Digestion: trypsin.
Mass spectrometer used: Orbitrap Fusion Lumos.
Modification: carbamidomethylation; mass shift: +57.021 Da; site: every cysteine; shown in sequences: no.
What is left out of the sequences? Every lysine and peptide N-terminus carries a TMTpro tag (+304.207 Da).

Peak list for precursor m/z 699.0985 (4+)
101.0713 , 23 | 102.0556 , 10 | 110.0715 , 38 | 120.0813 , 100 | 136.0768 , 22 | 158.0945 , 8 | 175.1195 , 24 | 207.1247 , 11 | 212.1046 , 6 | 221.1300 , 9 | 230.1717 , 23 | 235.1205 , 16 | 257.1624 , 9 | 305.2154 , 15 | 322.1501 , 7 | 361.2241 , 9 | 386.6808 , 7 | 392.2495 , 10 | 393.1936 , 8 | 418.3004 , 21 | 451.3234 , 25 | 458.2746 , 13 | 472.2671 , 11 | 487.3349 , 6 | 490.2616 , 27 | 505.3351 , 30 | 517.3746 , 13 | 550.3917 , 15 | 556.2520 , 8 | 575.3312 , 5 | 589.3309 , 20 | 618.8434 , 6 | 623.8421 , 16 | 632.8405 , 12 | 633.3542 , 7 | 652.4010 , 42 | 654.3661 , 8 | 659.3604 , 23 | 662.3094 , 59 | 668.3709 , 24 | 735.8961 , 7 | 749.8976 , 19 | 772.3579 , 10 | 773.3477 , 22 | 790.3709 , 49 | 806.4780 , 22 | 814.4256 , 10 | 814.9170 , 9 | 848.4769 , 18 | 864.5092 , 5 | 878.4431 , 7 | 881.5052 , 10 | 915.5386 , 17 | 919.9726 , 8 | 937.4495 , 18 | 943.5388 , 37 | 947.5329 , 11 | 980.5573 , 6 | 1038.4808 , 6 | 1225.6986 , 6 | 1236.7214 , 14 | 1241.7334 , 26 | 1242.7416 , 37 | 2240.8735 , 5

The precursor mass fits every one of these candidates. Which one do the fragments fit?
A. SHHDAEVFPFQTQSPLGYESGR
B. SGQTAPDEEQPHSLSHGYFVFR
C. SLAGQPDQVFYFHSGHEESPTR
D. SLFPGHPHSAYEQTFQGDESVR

Best fit: D

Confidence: very strong, 99%
Labelled peaks: 101.07 = Imm-Q, 102.06 = Imm-E, 110.07 = Imm-H, 120.08 = Imm-F, 136.08 = Imm-Y, 158.09 = y1-NH3, 175.12 = y1, 207.12 = int HP-CO, 235.12 = int HP, 257.16 = y2-NH3, 305.22 = intact tag, 322.15 = int PHS, 361.22 = y3, 386.68 = y7-H2O++, 392.25 = b1, 393.19 = int PHSA, 472.27 = b6++, 490.26 = y4, 505.34 = b2, 556.25 = int PHSAY, 589.33 = b8++, 623.84 = b9-H2O++, 632.84 = b9++, 652.40 = b3, 659.36 = b10-H2O++, 662.31 = y6, 668.37 = b10++, 749.90 = b11++, 772.36 = y7-H2O, 773.35 = y7-NH3, 790.37 = y7, 806.48 = b5, 814.43 = b12++, 878.44 = b13++, 915.54 = a6, 919.97 = b14-H2O++, 937.45 = y8, 943.54 = b6, 1038.48 = y9